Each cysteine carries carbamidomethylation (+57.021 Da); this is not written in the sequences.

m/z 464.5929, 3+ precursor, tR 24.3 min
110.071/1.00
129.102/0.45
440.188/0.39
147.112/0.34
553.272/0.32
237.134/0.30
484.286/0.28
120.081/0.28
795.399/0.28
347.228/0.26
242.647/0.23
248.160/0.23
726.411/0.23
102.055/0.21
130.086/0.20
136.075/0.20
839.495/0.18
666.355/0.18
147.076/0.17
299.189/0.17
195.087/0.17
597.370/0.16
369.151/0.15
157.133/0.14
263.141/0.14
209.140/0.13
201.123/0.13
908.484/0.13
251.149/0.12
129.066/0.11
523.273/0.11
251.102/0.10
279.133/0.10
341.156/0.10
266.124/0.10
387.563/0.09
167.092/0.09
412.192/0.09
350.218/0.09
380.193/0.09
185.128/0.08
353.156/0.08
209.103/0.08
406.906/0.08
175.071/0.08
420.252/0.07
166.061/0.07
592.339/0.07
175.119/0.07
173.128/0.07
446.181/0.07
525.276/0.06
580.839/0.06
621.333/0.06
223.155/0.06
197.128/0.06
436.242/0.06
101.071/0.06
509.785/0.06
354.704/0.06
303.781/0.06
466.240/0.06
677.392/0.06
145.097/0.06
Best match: SSGHAILEIHVTK
Probability correct: 0.99
Elemental formula: C61H102N18O19; Share of listed intensity explained: 82%; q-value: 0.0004; Precursor neutral mass: 1390.757 Da; Termini: one end was not made by the enzyme
Peaks accounted for: y1 at 147.112, y2 at 248.160, y3 at 347.228, y4 at 484.286, y4++ at 242.647, y5 at 597.370, y5++ at 299.189, y6 at 726.411, y7 at 839.495, y7++ at 420.252, y10++ at 580.839, y10+++ at 387.563, b2 at 175.071, b4 at 369.151, b5 at 440.188, b6 at 553.272, b7 at 666.355, b8 at 795.399, b9 at 908.484, b10++ at 523.273, y1-H2O at 129.102, y1-NH3 at 130.086, y6-H2O++ at 354.704, a2 at 147.076, a4 at 341.156, a5 at 412.192, a6 at 525.276, int. AI-CO at 157.133, int. GH-CO at 167.092, int. VT-CO at 173.128, int. AI at 185.128, int. GH at 195.087, int. VT at 201.123, int. HA at 209.103, int. HV-CO at 209.140, int. IH-CO at 223.155, int. HV at 237.134, int. IH at 251.149, int. GHA at 266.124, int. IHV at 350.218, int. SGHA at 353.156, int. EIH at 380.193, E immonium at 102.055, H immonium at 110.071

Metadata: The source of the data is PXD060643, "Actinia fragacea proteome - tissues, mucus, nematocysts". The specimen is from Actinia fragacea. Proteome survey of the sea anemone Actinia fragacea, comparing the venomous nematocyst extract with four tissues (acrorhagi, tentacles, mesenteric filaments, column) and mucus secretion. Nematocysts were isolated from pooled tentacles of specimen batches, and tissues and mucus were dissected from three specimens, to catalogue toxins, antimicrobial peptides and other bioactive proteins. The digest was prepared with trypsin. Fragmentation by HCD; spectra measured on Q Exactive HF.